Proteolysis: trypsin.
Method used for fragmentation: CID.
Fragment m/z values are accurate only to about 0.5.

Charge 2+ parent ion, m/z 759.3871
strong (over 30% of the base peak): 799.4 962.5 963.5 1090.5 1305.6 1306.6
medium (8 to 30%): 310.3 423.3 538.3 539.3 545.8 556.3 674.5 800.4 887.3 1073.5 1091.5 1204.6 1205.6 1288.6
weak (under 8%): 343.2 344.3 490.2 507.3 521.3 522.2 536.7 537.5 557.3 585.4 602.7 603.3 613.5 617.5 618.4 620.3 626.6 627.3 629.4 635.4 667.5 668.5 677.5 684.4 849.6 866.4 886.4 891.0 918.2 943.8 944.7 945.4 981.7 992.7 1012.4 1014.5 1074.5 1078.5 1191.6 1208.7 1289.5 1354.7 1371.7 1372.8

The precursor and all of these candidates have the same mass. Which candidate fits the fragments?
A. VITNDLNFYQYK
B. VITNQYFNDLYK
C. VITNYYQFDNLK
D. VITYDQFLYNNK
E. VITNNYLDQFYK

Answer B: VITNQYFNDLYK.

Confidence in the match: near certain, 99%
Ions assigned: 962.5 y7, 799.4 y6, 1305.6 y10, 963.5 y7+i, 1306.6 y10+i, 1090.5 y8, 1204.6 y9, 800.4 y6+i, 539.3 b5-NH3, 556.3 b5, 538.3 y4 or b5-H2O, 423.3 y3, 1091.5 y8+i, 1073.5 y8-NH3, 310.3 y2, 1205.6 y9+i, 545.8 y8²⁺, 1288.6 y10-NH3, 635.4 y5-NH3, 521.3 y4-NH3, 557.3 b5+i, 1371.7 b11, 1208.7 b10, 1078.5 b9-NH3, 1372.8 b11+i, 1074.5 y8-NH3+i, 1191.6 b10-NH3, 1354.7 b11-NH3, 945.4 y7-NH3, 866.4 b7, 1289.5 y10-NH3+i